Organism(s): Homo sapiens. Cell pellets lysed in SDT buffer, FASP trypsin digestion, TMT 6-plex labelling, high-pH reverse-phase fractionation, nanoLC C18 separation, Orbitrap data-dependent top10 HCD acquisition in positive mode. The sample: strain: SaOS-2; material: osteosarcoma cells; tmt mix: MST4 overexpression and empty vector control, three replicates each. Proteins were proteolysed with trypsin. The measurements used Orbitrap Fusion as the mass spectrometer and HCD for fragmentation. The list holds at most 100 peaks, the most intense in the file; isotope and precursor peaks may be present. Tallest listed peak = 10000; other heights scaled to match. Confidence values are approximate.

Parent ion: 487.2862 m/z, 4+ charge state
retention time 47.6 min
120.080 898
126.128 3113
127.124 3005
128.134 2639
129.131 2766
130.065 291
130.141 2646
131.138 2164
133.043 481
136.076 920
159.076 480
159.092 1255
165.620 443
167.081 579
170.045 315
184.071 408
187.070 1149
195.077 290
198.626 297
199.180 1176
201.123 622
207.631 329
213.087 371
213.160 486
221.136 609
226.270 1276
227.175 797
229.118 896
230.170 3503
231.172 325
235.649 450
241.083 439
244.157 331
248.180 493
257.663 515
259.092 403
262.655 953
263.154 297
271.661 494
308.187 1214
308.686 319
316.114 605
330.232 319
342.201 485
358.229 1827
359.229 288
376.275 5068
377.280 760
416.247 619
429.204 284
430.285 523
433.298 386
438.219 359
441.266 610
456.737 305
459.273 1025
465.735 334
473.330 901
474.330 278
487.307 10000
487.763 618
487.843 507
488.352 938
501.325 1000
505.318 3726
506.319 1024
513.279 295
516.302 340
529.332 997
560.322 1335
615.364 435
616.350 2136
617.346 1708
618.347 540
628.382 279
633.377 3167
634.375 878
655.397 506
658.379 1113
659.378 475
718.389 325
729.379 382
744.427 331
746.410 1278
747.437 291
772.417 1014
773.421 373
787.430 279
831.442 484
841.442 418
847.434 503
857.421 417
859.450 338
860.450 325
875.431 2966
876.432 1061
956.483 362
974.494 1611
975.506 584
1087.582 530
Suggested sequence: (tmt)-QTTGEEVLLIQEK(tmt), probability 99%
Elemental formula: C80[13C]8H150N18[15N]2O28
Theoretical neutral mass: 1945.1138 Da
Explained intensity: 70%
Bonds covered: 9 of 12
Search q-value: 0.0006
Species: Homo sapiens
Neutral mass: 1945.116 Da
Residues whose order the peaks leave open: G4-E6
Annotated peaks: y(1) at 376.275 | y(2) at 505.318 | y(3) at 633.377 | y(11)^2 at 744.427 | b(1) at 358.229 | b(2) at 459.273 | b(3) at 560.322 | b(6) at 875.431 | b(7) at 974.494 | b(8) at 1087.582 | y(2)-18 at 487.307 | y(2)-18^2 at 244.157 | y(3)-18 at 615.364 | y(3)-17 at 616.350 | y(3)-18^2 at 308.187 | b(2)-18 at 441.266 | b(6)-18 at 857.421 | b(7)-18 at 956.483 | a(1) at 330.232 | a(6) at 847.434 | internal TG at 159.076 | internal GE at 187.070 | internal LL-28 at 199.180 | internal EV-28 at 201.123 | internal VL at 213.160 | internal LL at 227.175 | internal EV at 229.118 | internal EE-18 at 241.083 | internal EE at 259.092 | internal GEE at 316.114 | internal EVL at 342.201 | intact tag at 230.170 | reporter ion at 126.128 | reporter ion at 127.124 | reporter ion at 128.134 | reporter ion at 129.131 | reporter ion at 130.141 | reporter ion at 131.138 | intact tag 13C at 231.172 | y(3)-18^2 13C at 308.686 | b(1) 13C at 359.229 | y(1) 13C at 377.280 | y(2) 13C at 506.319 | y(3) 13C at 634.375 | b(6) 13C at 876.432 | b(7) 13C at 975.506